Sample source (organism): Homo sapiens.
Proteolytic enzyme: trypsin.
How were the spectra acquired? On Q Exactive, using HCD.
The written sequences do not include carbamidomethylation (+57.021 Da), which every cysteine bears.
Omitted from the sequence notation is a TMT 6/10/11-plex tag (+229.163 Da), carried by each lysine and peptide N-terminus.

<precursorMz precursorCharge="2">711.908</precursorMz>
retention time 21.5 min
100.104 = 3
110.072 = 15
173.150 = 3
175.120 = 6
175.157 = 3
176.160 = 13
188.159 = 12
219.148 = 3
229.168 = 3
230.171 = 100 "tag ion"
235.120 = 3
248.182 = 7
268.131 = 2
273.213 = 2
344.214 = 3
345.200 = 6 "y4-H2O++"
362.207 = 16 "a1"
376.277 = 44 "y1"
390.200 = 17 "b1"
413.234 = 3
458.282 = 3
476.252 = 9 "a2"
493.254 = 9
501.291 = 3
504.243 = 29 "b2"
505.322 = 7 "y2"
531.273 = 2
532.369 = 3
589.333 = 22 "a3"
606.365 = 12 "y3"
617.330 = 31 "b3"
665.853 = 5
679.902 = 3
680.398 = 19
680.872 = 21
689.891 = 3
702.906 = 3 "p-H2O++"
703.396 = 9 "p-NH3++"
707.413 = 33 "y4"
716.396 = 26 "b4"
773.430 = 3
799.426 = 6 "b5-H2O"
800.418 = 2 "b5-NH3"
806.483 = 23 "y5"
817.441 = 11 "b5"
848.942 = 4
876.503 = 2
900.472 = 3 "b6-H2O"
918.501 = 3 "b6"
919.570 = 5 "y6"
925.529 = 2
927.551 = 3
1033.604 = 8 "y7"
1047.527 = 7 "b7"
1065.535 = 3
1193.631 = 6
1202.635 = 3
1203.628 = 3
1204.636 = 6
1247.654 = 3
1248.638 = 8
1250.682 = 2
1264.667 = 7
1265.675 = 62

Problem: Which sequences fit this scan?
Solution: CNIVTTEK
Reliability: 99%

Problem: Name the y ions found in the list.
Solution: y1, y2, y3, y4, y5, y6 and y7.

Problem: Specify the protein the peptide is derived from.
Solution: Titin (TTN, Q8WZ42), residues 6959 to 6966.